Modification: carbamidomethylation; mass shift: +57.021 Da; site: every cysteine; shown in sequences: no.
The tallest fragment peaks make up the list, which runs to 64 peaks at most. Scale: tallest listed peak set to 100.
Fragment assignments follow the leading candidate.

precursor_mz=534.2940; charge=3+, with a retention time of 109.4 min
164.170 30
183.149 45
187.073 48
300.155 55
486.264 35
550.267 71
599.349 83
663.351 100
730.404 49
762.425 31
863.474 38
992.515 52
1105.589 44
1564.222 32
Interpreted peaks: 187.073 (b2) | 300.155 (b3) | 550.267 (y4) | 663.351 (y5) | 762.425 (y6) | 863.474 (y7) | 992.515 (y8) | 1105.589 (y9)
Proposed sequence: GELVPLETVLDM[+15.9949]LR, 0.99
Modifications: oxidation on M12; Monoisotopic mass: 1599.8542 Da; Explained intensity: 61%; Bonds covered: 8 of 13; Order not fixed by the main ion series: G1-E2, V4-P5, D11-R14

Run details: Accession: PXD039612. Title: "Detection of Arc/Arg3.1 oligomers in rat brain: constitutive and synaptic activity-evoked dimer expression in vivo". The biological source of the sample is Rattus norvegicus. DSG-crosslinked tissue lysates immunoprecipitated (anti-Arc antibody or nanobody), SDS-PAGE, Coomassie-stained bands excised, in-gel trypsin digest; nanoLC C18 with Exploris 480, FAIMS (CV -45/-65 V), DDA. The proteins were cleaved with trypsin. Instrument: Orbitrap Exploris 480 (fragmentation by HCD).